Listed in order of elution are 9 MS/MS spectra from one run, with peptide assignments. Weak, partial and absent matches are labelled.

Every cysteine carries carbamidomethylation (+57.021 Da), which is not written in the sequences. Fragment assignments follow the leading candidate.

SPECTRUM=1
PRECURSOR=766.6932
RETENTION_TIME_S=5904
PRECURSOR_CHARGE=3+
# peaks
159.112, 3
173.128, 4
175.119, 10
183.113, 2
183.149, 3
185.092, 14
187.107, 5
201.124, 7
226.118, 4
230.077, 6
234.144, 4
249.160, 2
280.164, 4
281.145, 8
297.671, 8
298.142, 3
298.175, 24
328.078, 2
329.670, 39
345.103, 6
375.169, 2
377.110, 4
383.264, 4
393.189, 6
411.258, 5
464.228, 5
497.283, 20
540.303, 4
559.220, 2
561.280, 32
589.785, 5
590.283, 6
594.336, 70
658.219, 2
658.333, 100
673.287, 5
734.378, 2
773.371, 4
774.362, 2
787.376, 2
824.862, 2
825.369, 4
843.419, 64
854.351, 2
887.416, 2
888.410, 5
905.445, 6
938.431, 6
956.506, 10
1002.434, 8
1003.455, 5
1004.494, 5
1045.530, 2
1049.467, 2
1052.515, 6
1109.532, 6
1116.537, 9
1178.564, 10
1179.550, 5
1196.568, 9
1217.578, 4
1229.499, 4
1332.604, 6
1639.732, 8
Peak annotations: {"159.112": "int. SV-CO", "175.119": "y1", "185.092": "b2", "187.107": "int. SV", "230.077": "int. DN", "280.164": "b3-H2O", "281.145": "y5^2", "297.671": "y6-CH4SO^2", "298.175": "b3", "329.670": "y6^2", "345.103": "int. DND", "383.264": "a4", "393.189": "y3", "411.258": "b4", "464.228": "y4", "497.283": "y5-CH4SO", "540.303": "b5", "561.280": "y5", "589.785": "b12-H2O^2", "590.283": "b12-H2O^2+i", "594.336": "y6-CH4SO", "658.333": "y6", "734.378": "b7", "905.445": "b9", "938.431": "y9-CH4SO", "1002.434": "y9", "1052.515": "b10", "1109.532": "b11", "1178.564": "b12-H2O", "1179.550": "b12-NH3", "1196.568": "b12", "1639.732": "b16"}
Peptide candidates:
#1 SPLIEGHGNFGSVDNDPPAAM[Oxidation]R as its M+1 isotope (almost certain)

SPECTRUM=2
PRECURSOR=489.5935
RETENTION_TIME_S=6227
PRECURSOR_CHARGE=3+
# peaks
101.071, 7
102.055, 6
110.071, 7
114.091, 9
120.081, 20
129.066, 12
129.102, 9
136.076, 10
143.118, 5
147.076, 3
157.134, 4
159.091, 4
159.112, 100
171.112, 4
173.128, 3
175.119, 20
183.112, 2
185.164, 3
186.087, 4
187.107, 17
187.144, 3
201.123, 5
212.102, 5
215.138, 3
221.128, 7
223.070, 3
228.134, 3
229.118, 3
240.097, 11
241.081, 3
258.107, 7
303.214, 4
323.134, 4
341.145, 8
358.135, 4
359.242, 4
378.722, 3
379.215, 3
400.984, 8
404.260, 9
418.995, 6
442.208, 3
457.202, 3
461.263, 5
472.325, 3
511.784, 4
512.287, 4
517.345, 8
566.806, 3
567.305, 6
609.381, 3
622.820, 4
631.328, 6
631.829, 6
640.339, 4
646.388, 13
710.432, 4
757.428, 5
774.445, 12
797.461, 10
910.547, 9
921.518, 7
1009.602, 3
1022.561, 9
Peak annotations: {"101.071": "imm. Q", "102.055": "imm. E", "120.081": "imm. F", "159.112": "a2", "175.119": "y1", "187.107": "b2", "187.144": "int. LT-CO", "201.123": "int. VE-CO", "215.138": "int. LT", "229.118": "int. VE", "240.097": "int. EQ-H2O", "258.107": "int. EQ", "303.214": "y2", "378.722": "y6-H2O^2", "379.215": "y6-NH3^2", "404.260": "y3", "461.263": "y7^2", "511.784": "y8^2", "512.287": "y8^2+i", "517.345": "y4", "566.806": "y9-H2O^2", "567.305": "y9-NH3^2", "631.328": "y10-H2O^2", "631.829": "y10-H2O^2+i", "640.339": "y10^2", "646.388": "y5", "774.445": "y6", "921.518": "y7", "1022.561": "y8"}
Peptide candidates:
#1 SVEQTFQELTKR as its M+1 isotope (almost certain)

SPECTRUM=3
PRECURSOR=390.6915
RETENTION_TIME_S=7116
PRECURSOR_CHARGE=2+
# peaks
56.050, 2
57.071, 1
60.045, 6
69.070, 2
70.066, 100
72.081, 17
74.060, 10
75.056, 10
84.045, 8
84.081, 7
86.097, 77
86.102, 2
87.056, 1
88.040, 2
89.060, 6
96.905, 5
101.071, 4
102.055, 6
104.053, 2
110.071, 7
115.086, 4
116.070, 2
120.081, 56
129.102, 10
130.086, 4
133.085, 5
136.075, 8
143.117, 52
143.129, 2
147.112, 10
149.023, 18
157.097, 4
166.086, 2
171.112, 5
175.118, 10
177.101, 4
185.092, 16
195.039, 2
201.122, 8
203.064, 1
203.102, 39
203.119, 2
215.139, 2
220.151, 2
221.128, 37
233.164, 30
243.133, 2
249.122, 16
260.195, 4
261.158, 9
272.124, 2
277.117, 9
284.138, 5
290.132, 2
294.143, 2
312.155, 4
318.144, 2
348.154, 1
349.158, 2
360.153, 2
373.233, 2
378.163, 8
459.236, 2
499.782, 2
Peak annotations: {"60.045": "imm. S", "70.066": "imm. P", "74.060": "a1", "84.045": "imm. E-H2O", "86.097": "imm. L/I", "88.040": "y1-H2O", "102.055": "imm. E", "120.081": "imm. F", "185.092": "y2-H2O", "201.122": "int. LS", "203.102": "y2", "215.139": "int. EL-CO", "221.128": "a2", "243.133": "int. EL", "249.122": "b2", "272.124": "y3-H2O", "277.117": "int. FE", "290.132": "y3", "360.153": "b3-H2O", "378.163": "b3"}
Peptide candidates:
#1 TFELSPS (more likely than not)

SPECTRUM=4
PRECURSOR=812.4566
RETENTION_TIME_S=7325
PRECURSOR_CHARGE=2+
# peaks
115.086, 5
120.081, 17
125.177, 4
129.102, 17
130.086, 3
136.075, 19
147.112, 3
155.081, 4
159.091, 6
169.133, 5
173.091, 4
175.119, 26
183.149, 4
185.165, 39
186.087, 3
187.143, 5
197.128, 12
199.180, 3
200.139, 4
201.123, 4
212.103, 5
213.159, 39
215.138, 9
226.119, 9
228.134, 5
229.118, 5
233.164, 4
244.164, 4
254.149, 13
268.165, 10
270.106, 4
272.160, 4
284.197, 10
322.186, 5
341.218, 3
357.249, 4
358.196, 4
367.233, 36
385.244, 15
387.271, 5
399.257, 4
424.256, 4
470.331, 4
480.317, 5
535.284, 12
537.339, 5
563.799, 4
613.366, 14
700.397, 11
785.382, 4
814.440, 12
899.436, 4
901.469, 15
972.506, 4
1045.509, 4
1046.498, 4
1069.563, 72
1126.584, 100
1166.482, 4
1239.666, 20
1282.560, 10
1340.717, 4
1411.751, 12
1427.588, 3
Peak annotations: none made
Peptide candidates: unknown

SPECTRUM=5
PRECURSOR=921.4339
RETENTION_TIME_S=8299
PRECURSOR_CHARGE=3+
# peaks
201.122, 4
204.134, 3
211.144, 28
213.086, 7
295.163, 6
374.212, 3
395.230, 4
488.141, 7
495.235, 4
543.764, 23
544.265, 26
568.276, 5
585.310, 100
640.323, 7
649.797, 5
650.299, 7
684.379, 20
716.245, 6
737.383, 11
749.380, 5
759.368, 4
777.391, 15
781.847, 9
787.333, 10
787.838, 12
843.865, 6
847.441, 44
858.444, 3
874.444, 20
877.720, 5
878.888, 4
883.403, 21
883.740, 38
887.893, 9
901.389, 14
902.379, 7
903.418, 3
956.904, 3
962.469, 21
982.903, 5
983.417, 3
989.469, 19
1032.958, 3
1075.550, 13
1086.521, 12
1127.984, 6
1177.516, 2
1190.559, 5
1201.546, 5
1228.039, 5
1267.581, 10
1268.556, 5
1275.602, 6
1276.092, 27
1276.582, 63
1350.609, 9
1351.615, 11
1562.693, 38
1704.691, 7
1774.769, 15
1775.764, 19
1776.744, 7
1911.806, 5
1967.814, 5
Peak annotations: {"201.122": "int. TV", "211.144": "b2", "213.086": "int. PD", "374.212": "y3", "395.230": "int. PPTV", "488.141": "int. DPDC", "568.276": "y5-NH3", "585.310": "y5", "640.323": "b12-H2O^2", "684.379": "y6", "781.847": "y13^2", "847.441": "y7", "878.888": "y15-H2O^2", "883.740": "y23^3", "887.893": "y15^2", "962.469": "y8", "1075.550": "y9", "1127.984": "y19^2", "1177.516": "y20^2", "1228.039": "y21^2", "1276.582": "y22^2", "1350.609": "y11", "1351.615": "y11+i", "1562.693": "y13", "1774.769": "y15", "1775.764": "y15+i"}
Peptide candidates:
#1 IPPTVN[Deamidated]LDHPDPDCDLDYVPNQAR (highly likely)

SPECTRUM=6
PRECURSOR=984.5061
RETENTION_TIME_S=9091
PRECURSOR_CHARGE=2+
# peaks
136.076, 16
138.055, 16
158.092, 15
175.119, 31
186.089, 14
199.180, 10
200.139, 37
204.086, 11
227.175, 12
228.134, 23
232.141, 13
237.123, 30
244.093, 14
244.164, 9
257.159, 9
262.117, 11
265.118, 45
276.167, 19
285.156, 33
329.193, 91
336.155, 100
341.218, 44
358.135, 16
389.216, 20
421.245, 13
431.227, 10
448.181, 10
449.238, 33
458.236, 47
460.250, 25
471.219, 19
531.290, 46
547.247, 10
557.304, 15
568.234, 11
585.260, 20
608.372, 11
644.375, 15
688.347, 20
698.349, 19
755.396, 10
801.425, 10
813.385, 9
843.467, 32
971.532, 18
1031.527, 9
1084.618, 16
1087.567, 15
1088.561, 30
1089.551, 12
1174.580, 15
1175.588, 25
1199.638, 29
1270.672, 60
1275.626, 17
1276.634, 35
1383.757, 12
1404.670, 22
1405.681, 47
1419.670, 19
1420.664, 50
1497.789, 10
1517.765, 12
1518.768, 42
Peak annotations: {"136.076": "imm. Y", "158.092": "y1-NH3", "175.119": "y1", "232.141": "y2", "237.123": "a2", "265.118": "b2", "329.193": "y3", "336.155": "b3", "421.245": "a4", "431.227": "b4-H2O", "449.238": "b4", "458.236": "y4", "557.304": "y5", "688.347": "y6", "801.425": "y7", "1087.567": "y10", "1088.561": "y10+i", "1174.580": "y11", "1175.588": "y11+i", "1275.626": "y12", "1276.634": "y12+i", "1404.670": "y13", "1405.681": "y13+i", "1517.765": "y14", "1518.768": "y14+i"}
Peptide candidates:
#1 TYAIIETSGTQIMVEPGR as its M+2 isotope (almost certain)

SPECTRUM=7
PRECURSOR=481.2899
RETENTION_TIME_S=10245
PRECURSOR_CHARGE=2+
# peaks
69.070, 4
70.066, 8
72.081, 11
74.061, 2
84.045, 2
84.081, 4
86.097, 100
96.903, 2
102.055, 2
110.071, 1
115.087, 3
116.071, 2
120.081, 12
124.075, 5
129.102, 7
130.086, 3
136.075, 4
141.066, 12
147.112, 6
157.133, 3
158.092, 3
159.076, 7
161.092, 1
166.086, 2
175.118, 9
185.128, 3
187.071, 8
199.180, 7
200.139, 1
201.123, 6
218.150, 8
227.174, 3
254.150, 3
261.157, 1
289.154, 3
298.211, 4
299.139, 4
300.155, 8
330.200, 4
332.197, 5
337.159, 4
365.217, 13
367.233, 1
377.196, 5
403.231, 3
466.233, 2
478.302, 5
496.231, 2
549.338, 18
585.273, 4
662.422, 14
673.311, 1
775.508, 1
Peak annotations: {"84.081": "imm. K-NH3", "86.097": "imm. L/I", "120.081": "imm. F", "129.102": "y1-H2O", "130.086": "y1-NH3", "147.112": "y1", "157.133": "int. LA-CO", "159.076": "a2", "185.128": "int. LA", "187.071": "b2", "199.180": "int. IL-CO", "200.139": "y2-H2O", "201.123": "y2-NH3", "218.150": "y2", "227.174": "int. IL", "261.157": "int. IF", "298.211": "int. ILA", "300.155": "b3", "332.197": "int. AIF", "365.217": "y3", "403.231": "int. AIFA", "478.302": "y4", "549.338": "y5", "662.422": "y6", "775.508": "y7"}
Peptide candidates:
#1 ADILAIFAK (almost certain)

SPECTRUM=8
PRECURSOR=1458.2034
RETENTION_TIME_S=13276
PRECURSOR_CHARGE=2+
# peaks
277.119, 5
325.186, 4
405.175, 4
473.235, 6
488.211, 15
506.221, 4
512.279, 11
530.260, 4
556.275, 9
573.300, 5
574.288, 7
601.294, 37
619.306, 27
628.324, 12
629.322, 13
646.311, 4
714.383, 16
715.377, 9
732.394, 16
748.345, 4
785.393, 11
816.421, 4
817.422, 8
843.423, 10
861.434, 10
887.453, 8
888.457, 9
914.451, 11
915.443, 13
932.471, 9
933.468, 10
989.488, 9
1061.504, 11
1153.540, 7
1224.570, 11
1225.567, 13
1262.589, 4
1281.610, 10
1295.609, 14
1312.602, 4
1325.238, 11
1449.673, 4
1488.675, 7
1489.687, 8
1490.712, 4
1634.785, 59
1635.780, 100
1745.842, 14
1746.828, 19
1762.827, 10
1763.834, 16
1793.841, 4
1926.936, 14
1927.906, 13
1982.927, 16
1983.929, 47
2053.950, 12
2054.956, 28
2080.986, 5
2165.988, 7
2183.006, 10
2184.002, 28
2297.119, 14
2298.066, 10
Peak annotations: {"277.119": "int. FE", "405.175": "b4", "488.211": "b5-H2O", "506.221": "b5", "512.279": "y4", "574.288": "int. PELAY", "601.294": "b6-H2O", "619.306": "b6", "714.383": "b7-H2O", "732.394": "b7", "785.393": "y6", "843.423": "b8-H2O", "861.434": "b8", "932.471": "b9", "933.468": "b9+i", "989.488": "b10", "1061.504": "y8", "1224.570": "y9", "1225.567": "y9+i", "1262.589": "b12-H2O", "1295.609": "y10", "1489.687": "b14-NH3", "1634.785": "y13", "1635.780": "y13+i", "1762.827": "y14", "1763.834": "y14+i", "1982.927": "y16", "1983.929": "b18-NH3", "2053.950": "y17", "2054.956": "y17+i", "2165.988": "y18-NH3", "2183.006": "y18", "2184.002": "y18+i"}
Peptide candidates:
#1 AGFETLIEAGYQPELAYFECLHEVK as its M+1 isotope (highly likely)

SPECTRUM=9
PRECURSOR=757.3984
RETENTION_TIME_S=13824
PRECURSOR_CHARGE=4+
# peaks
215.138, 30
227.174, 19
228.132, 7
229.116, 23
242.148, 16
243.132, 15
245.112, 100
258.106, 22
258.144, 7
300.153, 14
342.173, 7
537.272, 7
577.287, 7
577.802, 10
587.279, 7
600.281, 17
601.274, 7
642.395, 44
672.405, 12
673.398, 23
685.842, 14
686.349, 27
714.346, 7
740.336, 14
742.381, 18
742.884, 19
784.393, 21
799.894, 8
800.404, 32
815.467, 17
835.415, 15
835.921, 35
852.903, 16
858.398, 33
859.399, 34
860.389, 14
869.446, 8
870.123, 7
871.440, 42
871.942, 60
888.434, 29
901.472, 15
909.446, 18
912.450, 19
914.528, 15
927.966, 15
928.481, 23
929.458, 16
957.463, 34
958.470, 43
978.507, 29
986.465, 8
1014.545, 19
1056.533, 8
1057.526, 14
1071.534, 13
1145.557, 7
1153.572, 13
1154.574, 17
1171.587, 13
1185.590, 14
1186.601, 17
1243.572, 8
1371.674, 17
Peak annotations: {"258.144": "b2", "577.287": "b10-H2O^2", "642.395": "y5", "685.842": "y12^2", "686.349": "y12^2+i", "742.381": "y13^2", "742.884": "y13^2+i", "799.894": "y14^2", "835.415": "y15^2", "835.921": "y15^2+i", "858.398": "b7", "859.399": "b7+i", "929.458": "a8", "957.463": "b8", "958.470": "b8+i", "1153.572": "b10-H2O", "1154.574": "b10-NH3", "1171.587": "b10", "1185.590": "y10", "1186.601": "y10+i"}
Peptide candidates:
#1 KEWGVEEVITLAADLGQGDELEPIREK as its M+2 isotope (highly likely)

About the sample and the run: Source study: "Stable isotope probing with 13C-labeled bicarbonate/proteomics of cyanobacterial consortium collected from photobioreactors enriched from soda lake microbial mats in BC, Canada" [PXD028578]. Cell pellets lysed in SDT buffer with bead beating and heating; FASP tryptic digestion; nanoLC on 50 cm PepMap C18 column, 260 min gradient, Q Exactive Plus Orbitrap; 13C/12C of peptides by Calis-p. Sample details: organism: cyanobacterial consortium (Candidatus Phormidium alkaliphilum with heterotrophic bacteria); material: cell pellet; treatment: 13C-bicarbonate (2% 13C); setting: stirred photobioreactor, 16:8 h light:dark. enzyme=trypsin. Fragmentation by HCD.